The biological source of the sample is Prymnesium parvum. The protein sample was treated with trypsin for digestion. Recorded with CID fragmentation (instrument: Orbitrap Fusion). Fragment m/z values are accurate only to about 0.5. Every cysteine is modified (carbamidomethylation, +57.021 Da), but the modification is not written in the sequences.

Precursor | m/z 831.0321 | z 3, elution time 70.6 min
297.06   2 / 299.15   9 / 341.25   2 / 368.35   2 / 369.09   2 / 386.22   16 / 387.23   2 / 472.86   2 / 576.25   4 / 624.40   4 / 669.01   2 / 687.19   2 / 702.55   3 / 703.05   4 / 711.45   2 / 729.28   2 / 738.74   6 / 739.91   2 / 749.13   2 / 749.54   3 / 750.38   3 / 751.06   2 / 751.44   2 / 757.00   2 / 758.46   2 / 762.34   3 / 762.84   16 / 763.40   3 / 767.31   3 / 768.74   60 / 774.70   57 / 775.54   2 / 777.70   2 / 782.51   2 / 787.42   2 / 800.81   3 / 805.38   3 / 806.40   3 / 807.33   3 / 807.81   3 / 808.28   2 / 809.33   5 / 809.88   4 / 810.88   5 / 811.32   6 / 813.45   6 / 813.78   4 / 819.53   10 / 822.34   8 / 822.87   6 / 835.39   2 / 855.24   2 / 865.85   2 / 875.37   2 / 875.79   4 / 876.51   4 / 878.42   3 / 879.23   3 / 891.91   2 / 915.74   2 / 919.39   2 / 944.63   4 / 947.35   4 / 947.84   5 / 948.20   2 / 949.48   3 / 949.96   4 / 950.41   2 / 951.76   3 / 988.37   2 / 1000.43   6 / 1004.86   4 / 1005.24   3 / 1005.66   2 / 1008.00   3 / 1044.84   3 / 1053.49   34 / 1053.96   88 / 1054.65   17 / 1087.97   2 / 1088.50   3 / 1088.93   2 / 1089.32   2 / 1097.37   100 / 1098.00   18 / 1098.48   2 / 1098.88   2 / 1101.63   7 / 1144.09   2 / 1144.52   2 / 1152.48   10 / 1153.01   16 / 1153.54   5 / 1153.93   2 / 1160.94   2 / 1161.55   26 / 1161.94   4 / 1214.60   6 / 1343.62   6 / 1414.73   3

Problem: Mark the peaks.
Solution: {"299.15": "b(3)", "386.22": "b(4)", "387.23": "b(4)+i", "768.74": "y(13)^2", "774.70": "y(21)^3", "878.42": "y(8)", "1053.49": "y(19)^2", "1097.37": "y(20)^2", "1152.48": "y(21)-NH3^2 or y(21)-H2O^2"}

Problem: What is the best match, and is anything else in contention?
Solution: AVQSPDGSTLNEHNYEGGWNGMK
Est. probability: 99%

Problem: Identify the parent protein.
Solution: Uncharacterized protein (AB1Y20_016408, A0AB34IF34), residues 812 to 834.